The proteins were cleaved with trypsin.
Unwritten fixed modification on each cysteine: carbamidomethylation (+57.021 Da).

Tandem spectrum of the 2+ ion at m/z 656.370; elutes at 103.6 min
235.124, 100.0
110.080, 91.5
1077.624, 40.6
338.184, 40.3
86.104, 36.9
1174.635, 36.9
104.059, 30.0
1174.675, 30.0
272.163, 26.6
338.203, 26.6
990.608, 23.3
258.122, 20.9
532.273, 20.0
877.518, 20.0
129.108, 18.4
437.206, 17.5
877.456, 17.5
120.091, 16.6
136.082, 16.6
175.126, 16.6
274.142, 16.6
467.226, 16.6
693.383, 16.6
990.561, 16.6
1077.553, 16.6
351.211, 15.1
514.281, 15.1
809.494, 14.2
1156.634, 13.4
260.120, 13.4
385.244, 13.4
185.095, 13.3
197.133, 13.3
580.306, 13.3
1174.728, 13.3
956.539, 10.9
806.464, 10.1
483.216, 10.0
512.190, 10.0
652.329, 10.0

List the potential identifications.
HPSIALILEYR (high)

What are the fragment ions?
235.124 → b2
272.163 → int(SIA)
338.184 → y2
338.203 → y5-H2O++
385.244 → int(SIAL)
467.226 → y3
580.306 → y4
693.383 → y5
806.464 → y6
877.518 → y7
956.539 → b9-H2O
990.608 → y8
1077.624 → y9
1156.634 → y10-H2O
1174.675 → y10

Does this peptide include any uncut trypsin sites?
No site was missed.

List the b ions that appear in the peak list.
b2.